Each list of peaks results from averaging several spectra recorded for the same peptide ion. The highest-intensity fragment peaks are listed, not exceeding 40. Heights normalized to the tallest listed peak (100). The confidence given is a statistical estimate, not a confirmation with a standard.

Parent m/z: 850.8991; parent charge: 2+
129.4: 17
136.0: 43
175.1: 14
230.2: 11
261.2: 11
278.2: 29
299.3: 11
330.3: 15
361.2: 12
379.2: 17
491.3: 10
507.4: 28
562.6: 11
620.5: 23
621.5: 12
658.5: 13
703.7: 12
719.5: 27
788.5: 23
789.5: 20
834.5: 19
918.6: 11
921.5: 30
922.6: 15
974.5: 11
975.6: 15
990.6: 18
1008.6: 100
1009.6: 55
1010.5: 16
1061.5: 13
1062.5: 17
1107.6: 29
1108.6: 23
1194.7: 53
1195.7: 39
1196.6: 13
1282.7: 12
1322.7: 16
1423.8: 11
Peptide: YNTQSVSSDVLSNMR
Estimated confidence: 99%
Modifications: none
Calculated mass: 1699.7835 Da
Backbone bonds with an ion: 10 of 14
Order not fixed by the main ion series: Y1-N2, L11-M14
Fragment assignments:
- y1, 175.1
- b2-NH3, 261.2
- b2, 278.2
- b3-H2O, 361.2
- b3, 379.2
- y4 or b4, 507.4
- y5, 620.5
- y5 iso1, 621.5
- y6, 719.5
- y7, 834.5
- y8, 921.5
- y8 iso1, 922.6
- y9-H2O, 990.6
- y9, 1008.6
- y9 iso1, 1009.6
- y10, 1107.6
- y10 iso1, 1108.6
- y11, 1194.7
- y11 iso1, 1195.7
- y12, 1322.7
- y13, 1423.8

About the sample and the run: Biological source: Zea mays. Fragmentation type: HCD. Fragment m/z values are accurate only to about 0.5.